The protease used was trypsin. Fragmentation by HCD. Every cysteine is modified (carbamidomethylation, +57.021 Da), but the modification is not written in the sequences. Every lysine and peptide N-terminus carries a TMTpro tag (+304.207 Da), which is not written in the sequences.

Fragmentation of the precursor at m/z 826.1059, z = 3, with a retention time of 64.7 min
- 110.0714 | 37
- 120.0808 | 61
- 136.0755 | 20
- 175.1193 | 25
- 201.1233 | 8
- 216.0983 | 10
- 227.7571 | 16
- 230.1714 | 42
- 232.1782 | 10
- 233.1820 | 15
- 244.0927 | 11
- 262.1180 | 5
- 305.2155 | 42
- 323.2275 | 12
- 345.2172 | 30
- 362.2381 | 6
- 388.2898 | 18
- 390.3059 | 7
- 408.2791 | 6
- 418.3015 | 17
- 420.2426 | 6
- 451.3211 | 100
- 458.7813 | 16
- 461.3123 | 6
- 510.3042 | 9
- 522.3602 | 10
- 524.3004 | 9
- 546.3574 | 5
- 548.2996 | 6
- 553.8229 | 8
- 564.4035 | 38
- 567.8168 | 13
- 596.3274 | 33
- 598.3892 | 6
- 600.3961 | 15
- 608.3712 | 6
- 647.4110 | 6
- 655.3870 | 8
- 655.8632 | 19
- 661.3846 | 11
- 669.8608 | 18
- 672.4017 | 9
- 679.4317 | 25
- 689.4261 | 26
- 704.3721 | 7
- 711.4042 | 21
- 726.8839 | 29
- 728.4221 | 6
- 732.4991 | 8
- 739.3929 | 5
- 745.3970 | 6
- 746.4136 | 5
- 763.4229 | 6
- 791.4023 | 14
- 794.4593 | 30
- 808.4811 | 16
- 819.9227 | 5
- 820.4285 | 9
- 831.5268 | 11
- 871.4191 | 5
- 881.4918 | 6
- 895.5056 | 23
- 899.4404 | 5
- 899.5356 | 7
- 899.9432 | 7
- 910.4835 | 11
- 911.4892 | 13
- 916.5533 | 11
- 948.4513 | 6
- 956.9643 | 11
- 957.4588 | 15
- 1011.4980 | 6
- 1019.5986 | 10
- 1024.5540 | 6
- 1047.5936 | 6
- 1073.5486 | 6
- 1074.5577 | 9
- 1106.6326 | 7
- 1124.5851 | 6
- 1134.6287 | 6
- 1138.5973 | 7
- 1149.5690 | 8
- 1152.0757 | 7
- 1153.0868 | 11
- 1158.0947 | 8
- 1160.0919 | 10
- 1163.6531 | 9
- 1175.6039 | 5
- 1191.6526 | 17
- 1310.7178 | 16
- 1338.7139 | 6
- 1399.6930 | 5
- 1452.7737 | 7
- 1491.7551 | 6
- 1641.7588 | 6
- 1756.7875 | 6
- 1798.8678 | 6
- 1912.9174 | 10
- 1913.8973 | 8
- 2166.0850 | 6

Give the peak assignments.
imm. F = 120.0808, int(NE-CO) = 216.0983, int(NE) = 244.0927, int(FN) = 262.1180, cleaved tag = 305.2155, b(3)++ = 345.2172, y(1) = 451.3211, b(5)++ = 458.7813, b(1) = 461.3123, b(6)++ = 524.3004, y(2) = 564.4035, b(7)++ = 567.8168, b(8)++ = 596.3274, b(9)++ = 669.8608, b(3)-NH3 = 672.4017, y(3) = 679.4317, b(3) = 689.4261, b(10)++ = 726.8839, b(11)++ = 791.4023, y(4) = 794.4593, precursor-NH3+++ = 820.4285, y(5) = 895.5056, b(13)++ = 899.4404, b(5)-NH3 = 899.5356, b(13)++ isotope = 899.9432, b(5) = 916.5533, b(14)-NH3++ = 948.4513, b(14)++ = 956.9643, b(14)++ isotope = 957.4588, a(6) = 1019.5986, y(6) = 1024.5540, b(6) = 1047.5936, a(7) = 1106.6326, b(7) = 1134.6287, y(7) = 1138.5973, a(8) = 1163.6531, b(8) = 1191.6526, a(9) = 1310.7178, b(9) = 1338.7139, b(10) = 1452.7737, b(14) = 1912.9174

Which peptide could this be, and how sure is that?
RIDINMSGFNETDDLK - 99%

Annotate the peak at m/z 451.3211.
Peak at m/z 451.3211, assigned y(1): the last residue (K), charge 1+.

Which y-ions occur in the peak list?
y1, y2, y3, y4, y5, y6 and y7.

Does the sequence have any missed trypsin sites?
Yes; the enzyme missed 1, after R1.

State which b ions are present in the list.
b1, b3, b5, b6, b7, b8, b9, b10, b11, b13 and b14.